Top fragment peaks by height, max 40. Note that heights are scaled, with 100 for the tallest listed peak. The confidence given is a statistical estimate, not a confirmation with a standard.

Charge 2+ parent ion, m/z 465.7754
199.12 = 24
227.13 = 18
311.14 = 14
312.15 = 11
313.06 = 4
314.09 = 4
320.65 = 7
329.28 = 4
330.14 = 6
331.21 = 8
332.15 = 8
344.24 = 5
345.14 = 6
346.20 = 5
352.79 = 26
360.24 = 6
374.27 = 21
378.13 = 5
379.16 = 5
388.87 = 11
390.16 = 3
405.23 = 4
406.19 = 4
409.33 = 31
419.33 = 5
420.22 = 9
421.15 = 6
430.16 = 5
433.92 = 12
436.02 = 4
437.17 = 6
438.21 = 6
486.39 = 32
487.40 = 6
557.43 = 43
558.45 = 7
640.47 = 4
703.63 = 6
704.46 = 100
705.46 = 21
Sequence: IIM[Oxidation]APLTR
Certainty: 99%
Alternative assignments: none
Precursor error: -0.6 ppm; Protein: Prostaglandin F2alpha synthase (TCDM_00059, V5BT91); Protein's organism: Trypanosoma cruzi; Observed mass: 929.536 Da; Order not shown by the fragments: P5-R8
What each peak is: a2 199.12, b2 227.13, y6++ 352.79, b3 374.27, y7++ 409.33, y4 486.39, y4 iso1 487.40, y5 557.43, y5 iso1 558.45, y6 704.46, y6 iso1 705.46

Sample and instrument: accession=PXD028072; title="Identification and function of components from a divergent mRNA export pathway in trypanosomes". The biological source of the sample is Trypanosoma cruzi Dm28c. Experimental condition: strain: Dm28c; genotype: wild type. Peptides were produced with trypsin as the protease. The measurements were made on LTQ Orbitrap XL ETD. Fragment m/z values are accurate only to about 0.5.